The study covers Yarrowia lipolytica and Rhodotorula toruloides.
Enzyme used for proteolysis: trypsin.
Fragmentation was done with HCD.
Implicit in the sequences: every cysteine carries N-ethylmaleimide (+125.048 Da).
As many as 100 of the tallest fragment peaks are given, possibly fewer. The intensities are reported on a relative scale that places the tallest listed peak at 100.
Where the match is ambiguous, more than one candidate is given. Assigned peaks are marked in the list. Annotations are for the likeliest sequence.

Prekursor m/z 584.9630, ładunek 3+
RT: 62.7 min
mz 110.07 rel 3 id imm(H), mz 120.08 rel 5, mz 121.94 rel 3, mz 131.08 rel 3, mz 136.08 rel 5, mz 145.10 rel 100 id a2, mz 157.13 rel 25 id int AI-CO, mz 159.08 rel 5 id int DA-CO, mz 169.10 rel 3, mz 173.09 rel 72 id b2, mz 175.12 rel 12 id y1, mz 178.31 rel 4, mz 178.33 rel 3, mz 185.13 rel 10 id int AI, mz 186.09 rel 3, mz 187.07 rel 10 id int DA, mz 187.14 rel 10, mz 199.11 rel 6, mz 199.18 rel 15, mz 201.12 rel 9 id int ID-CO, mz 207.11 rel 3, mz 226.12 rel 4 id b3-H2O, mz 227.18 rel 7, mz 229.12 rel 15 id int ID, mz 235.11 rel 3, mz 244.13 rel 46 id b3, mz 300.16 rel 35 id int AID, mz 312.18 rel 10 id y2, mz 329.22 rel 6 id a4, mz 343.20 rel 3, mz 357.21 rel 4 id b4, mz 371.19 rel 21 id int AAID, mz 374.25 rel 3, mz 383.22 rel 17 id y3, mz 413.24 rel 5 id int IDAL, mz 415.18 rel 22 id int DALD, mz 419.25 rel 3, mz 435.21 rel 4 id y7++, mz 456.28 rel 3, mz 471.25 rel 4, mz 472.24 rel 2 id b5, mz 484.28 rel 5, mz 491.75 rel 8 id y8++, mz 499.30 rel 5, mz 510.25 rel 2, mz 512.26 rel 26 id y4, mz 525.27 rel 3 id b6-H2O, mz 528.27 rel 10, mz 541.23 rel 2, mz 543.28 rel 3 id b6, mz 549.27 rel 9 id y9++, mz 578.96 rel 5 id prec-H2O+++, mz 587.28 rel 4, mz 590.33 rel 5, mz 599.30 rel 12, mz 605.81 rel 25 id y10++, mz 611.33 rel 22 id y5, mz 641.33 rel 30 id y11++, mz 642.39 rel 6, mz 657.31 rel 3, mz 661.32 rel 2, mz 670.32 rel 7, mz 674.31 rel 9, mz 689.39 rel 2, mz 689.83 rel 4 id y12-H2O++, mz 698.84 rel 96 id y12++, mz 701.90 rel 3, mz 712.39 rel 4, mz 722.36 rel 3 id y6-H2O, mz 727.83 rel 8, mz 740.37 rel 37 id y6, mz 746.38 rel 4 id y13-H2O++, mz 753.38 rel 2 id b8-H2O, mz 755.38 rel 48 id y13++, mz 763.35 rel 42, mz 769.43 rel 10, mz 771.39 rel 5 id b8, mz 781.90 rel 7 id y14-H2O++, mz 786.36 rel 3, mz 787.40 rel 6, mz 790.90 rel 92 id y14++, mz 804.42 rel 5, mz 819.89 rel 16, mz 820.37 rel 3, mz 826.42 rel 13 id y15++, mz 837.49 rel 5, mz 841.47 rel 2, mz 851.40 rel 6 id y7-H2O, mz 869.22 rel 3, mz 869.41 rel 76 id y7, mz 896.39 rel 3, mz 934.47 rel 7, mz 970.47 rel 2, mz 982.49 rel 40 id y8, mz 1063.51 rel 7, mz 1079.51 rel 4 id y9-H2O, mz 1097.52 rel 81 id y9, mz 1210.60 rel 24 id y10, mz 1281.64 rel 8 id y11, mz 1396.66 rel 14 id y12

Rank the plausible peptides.
TAAIDALDIEEVEAHR
Estimated confidence: 0.99
Competing matches: nothing close

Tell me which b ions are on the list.
b2, b3, b4, b5, b6 and b8.

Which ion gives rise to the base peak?
The ion at m/z 145.10 is a2, corresponding to the first 2 residues (TA), charge 1+, minus CO.

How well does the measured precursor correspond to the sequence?
Theoretical m/z = 584.9636, thus error = -1.0 ppm.